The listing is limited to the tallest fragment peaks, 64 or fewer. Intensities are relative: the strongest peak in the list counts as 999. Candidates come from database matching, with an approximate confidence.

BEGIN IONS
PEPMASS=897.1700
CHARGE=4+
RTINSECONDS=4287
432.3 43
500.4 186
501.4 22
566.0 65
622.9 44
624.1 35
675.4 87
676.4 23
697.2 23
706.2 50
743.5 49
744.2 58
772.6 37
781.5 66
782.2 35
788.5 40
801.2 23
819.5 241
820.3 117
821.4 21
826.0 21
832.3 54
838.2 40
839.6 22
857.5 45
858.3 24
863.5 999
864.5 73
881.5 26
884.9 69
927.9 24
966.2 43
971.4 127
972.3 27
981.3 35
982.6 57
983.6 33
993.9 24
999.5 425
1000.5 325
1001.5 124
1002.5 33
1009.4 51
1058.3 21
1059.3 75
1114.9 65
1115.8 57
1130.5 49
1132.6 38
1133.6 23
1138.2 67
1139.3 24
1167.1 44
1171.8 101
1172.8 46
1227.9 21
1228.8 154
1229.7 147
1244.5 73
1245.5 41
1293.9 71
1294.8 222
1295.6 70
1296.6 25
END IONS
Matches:
  ADAQQN[Deamidated]KFN[Deamidated]KDQQSAFYEILNMPNLNEEQR, 0.15
  ADAQ[Deamidated]QN[Deamidated]KFNKDQQSAFYEILNMPNLNEEQR, 0.10
  ADAQQ[Deamidated]N[Deamidated]KFNKDQQSAFYEILNMPNLNEEQR, 0.10
  ADAQ[Deamidated]QNKFN[Deamidated]KDQQSAFYEILNMPNLNEEQR, 0.05
  anything else, 0.60
What each peak is, taking the likeliest candidate: 432.3 = y_3, 500.4 = y_8++, 675.4 = y_5, 676.4 = y_5 isotope, 788.5 = y_6, 819.5 = b_21+++, 863.5 = b_22+++, 971.4 = b_25+++, 993.9 = b_17++, 999.5 = y_8, 1000.5 = y_8 isotope, 1171.8 = b_20++, 1228.8 = b_21++

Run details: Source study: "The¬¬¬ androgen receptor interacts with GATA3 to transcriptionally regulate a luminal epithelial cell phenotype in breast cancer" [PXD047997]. The origin of the sample is Homo sapiens. Cells formaldehyde cross-linked, chromatin sonicated, immunoprecipitated with AR antibody (or IgG control) on magnetic beads, on-bead tryptic digestion; nano-LC-MS/MS on LTQ Orbitrap Velos; Proteome Discoverer with Mascot/SEQUEST. Sample details: material: breast cancer cell line chromatin; extract: chromatin immunoprecipitation (RIME). The sample was digested using trypsin. MS instrument: LTQ Orbitrap Velos | fragmentation: CID. Fragment tolerance: 0.5 m/z.